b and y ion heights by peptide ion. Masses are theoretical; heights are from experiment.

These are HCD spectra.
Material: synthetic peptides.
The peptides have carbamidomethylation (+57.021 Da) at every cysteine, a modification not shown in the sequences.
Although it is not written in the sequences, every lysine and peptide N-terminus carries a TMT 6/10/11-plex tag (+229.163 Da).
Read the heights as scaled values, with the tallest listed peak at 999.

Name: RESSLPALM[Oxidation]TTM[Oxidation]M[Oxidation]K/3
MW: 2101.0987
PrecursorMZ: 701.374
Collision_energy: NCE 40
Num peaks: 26
258.161 20 b2(2+)
262.159 20 y2(2+)
301.677 20 b3(2+)
335.677 60 y3(2+)
345.193 130 b4(2+)
376.276 400 y1
386.201 20 y4(2+)
386.271 60 b1
401.735 190 b5(2+)
450.261 579 b6(2+)
485.780 999 b7(2+)
515.314 40 b2
523.311 160 y2
542.322 719 b8(2+)
602.346 30 b3
615.839 150 b9(2+)
666.363 20 b10(2+)
670.347 60 y3
689.378 150 b4
771.394 50 y4
802.462 340 b5
872.442 30 y5
899.515 50 b6
970.552 509 b7
1083.636 210 b8
1230.671 20 b9

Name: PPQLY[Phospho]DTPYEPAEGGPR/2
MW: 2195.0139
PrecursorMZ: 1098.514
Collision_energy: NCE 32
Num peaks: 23
175.119 80 y1
272.172 120 y2
327.223 80 b1
329.193 90 y3
386.215 579 y4
515.257 70 y5
552.334 310 b3
665.418 150 b4
683.347 999 y7
812.390 110 y8
908.448 80 b5
975.453 50 y9
1023.475 799 b6
1072.506 330 y10
1124.523 190 b7
1173.553 729 y11
1288.580 70 y12
1384.639 70 b9
1513.681 260 b10
1531.610 50 y13
1644.694 60 y14
1810.814 50 b13
1869.806 130 y16

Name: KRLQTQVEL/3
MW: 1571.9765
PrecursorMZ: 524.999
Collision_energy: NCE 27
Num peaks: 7
132.102 458 y1
261.145 125 y2
492.840 42 b4(2+)
543.363 42 b5(2+)
607.393 583 b6(2+)
656.927 916 b7(2+)
721.448 999 b8(2+)

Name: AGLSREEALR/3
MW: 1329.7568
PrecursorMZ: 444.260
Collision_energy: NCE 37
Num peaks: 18
175.119 999 y1
288.203 100 y2
301.207 60 b1
357.727 110 b5(2+)
358.229 390 b2
359.240 260 y3
422.248 70 b6(2+)
430.733 30 y7(2+)
471.313 400 b3
486.769 599 b7(2+)
488.283 290 y4
515.786 150 y9(2+)
522.288 500 b8(2+)
558.345 130 b4
578.830 300 b9(2+)
617.325 460 y5
972.531 70 b7
973.543 70 y8

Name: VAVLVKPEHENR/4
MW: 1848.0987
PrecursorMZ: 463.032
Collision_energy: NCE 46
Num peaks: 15
175.119 160 y1
278.135 60 y4(2+)
289.162 180 y2
329.239 440 b1
400.276 999 b2
418.204 110 y3
499.344 679 b3
534.881 40 b6(2+)
555.263 170 y4
569.812 30 y7(2+)
612.428 210 b4
619.346 10 y8(2+)
684.306 60 y5
711.497 30 b5
781.359 100 y6

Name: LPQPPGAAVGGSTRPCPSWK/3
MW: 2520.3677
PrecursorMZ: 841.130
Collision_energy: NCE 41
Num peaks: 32
343.254 999 b1
373.724 10 y4(2+)
376.276 599 y1
440.307 140 b2
562.355 170 y2
568.366 390 b3
580.316 20 y7(2+)
630.840 10 y8(2+)
649.387 50 y3
674.356 10 y9(2+)
702.866 40 y10(2+)
731.377 190 y11(2+)
746.440 320 y4
780.911 100 y12(2+)
816.430 90 y13(2+)
819.493 10 b6
851.948 50 y14(2+)
880.459 150 y15(2+)
890.530 20 b7
906.471 60 y5
928.986 450 y16(2+)
961.567 20 b8
977.512 500 y17(2+)
1003.523 260 y6
1090.068 20 y19(2+)
1461.747 80 y11
1560.815 40 y12
1631.853 30 y13
1702.890 40 y14
1759.911 20 y15
1856.964 50 y16
1954.017 20 y17

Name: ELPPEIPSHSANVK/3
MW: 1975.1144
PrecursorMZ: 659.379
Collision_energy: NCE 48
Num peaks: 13
359.213 819 b1
376.276 330 y1
442.761 10 y6(2+)
472.297 999 b2
475.344 120 y2
569.350 140 b3
589.387 100 y3
660.424 110 y4
747.456 130 y5
795.445 220 b5
884.515 10 y6
908.529 40 b6
1068.600 10 y8

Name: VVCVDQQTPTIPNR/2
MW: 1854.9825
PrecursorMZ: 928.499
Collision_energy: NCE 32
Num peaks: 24
175.119 230 y1
289.162 20 y2
329.239 929 b1
386.215 889 y3
428.307 490 b2
499.299 100 y4
588.338 360 b3
600.346 30 y5
687.406 230 b4
697.399 509 y6
798.447 160 y7
802.433 999 b5
926.505 110 y8
930.492 170 b6
1054.564 929 y9
1058.550 290 b7
1159.598 410 b8
1169.591 300 y10
1268.659 180 y11
1357.698 140 b10
1428.690 430 y12
1470.782 210 b11
1527.758 569 y13
1681.878 80 b13

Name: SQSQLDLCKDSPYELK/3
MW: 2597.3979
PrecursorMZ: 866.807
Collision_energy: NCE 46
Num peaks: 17
317.202 749 b1
376.276 999 y1
445.261 649 b2
489.360 500 y2
532.293 450 b3
618.402 210 y3
660.351 659 b4
773.435 180 b5
781.466 120 y4
799.437 40 y9(2+)
817.435 110 b10(2+)
878.518 230 y5
888.462 909 b6
965.551 160 y6
1001.547 120 b7
1080.578 40 y7
1161.577 40 b8

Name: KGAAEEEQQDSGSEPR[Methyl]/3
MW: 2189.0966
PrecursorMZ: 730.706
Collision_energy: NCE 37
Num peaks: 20
189.135 280 y1
286.187 999 y2
358.247 100 b3(2+)
393.766 140 b4(2+)
415.230 60 y3
458.287 370 b5(2+)
502.262 90 y4
522.808 500 b6(2+)
559.283 100 y5
587.329 420 b7(2+)
646.315 380 y6
651.359 330 b8(2+)
715.388 170 b9(2+)
761.342 240 y7
772.901 360 b10(2+)
786.524 70 b4
816.417 120 b11(2+)
888.444 70 b13(2+)
889.401 140 y8
952.966 190 b14(2+)

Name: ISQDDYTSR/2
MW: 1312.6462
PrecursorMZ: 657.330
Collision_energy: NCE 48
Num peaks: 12
175.119 949 y1
262.151 280 y2
343.254 589 b1
363.199 120 y3
430.286 260 b2
526.262 999 y4
558.345 140 b3
641.289 400 y5
673.372 370 b4
756.316 40 y6
788.399 809 b5
971.406 100 y8